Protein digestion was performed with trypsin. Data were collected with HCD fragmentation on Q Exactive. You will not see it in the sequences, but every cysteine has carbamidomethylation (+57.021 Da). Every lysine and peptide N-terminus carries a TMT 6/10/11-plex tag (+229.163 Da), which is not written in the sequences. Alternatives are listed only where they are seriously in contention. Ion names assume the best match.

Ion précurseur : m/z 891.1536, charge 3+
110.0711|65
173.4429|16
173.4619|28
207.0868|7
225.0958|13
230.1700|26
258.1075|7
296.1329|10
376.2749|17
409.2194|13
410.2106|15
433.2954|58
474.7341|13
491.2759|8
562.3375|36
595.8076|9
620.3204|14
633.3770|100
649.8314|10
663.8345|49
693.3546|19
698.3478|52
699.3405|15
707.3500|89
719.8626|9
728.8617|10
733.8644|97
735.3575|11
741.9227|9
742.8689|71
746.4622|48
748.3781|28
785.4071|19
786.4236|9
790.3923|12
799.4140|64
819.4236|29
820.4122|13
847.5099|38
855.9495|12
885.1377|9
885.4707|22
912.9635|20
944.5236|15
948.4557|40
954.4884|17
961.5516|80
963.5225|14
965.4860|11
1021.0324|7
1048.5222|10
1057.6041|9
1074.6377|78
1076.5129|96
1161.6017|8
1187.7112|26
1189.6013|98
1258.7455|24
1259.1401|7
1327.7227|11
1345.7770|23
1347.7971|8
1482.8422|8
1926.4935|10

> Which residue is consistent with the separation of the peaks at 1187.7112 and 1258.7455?
Measured gap 71.0343 versus residue mass 71.0371: a match to alanine (A).

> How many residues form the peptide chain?
It contains 20 residues.

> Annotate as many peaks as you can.
376.2749 [y1], 433.2954 [y2], 562.3375 [y3], 633.3770 [y4], 746.4622 [y5], 847.5099 [y6], 961.5516 [y7], 1074.6377 [y8], 1187.7112 [y9], 1258.7455 [y10], 1345.7770 [y11], 1482.8422 [y12], 741.9227 [y12²⁺], 491.2759 [b2], 620.3204 [b3], 748.3781 [b4], 819.4236 [b5], 948.4557 [b6], 1076.5129 [b7], 1189.6013 [b8], 663.8345 [b9²⁺], 707.3500 [b10²⁺], 742.8689 [b11²⁺], 799.4140 [b12²⁺], 855.9495 [b13²⁺], 912.9635 [b14²⁺], 944.5236 [y7-NH3], 1057.6041 [y8-NH3], 698.3478 [b10-H2O²⁺], 733.8644 [b11-H2O²⁺], 790.3923 [b12-H2O²⁺], 954.4884 [b15-H2O²⁺], 1048.5222 [a7], 1161.6017 [a8], 885.1377 [parent-H2O³⁺], 885.4707 [parent-NH3³⁺], 207.0868 [internal HS-H2O], 225.0958 [internal HS], 258.1075 [internal EQ], 296.1329 [internal HSA], 409.2194 [internal IHSA], 110.0711 [imm. H], 230.1700 [tag ion]

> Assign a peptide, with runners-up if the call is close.
FNEQAEQIHSAIINTIAEGK, probability 99%